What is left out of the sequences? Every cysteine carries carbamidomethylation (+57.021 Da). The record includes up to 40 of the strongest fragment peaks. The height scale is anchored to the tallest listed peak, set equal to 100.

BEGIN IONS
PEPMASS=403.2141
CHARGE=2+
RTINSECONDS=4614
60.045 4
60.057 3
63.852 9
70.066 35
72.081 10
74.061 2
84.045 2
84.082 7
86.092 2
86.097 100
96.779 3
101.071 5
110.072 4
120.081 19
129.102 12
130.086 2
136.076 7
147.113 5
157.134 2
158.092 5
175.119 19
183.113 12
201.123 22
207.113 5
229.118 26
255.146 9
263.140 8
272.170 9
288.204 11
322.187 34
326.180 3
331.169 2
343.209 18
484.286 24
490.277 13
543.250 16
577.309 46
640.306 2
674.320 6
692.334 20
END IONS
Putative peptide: LDSFAPR [0.99]
Mods: none; Formula: C36H56N10O11; Theoretical neutral mass: 804.4130 Da; Bonds covered: 6 of 6; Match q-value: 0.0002
Interpreted peaks: 60.045: imm S | 70.066: imm P | 86.097: imm L/I | 120.081: imm F | 158.092: y1-NH3 | 175.119: y1 | 201.123: a2 | 229.118: b2 | 255.146: y2-NH3 | 272.170: y2 | 326.180: y3-NH3 | 343.209: y3 | 490.277: y4 | 577.309: y5 | 674.320: y6-H2O | 692.334: y6

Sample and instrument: The proteins were cleaved with trypsin. Spectra were acquired by HCD fragmentation; the instrument was Q Exactive.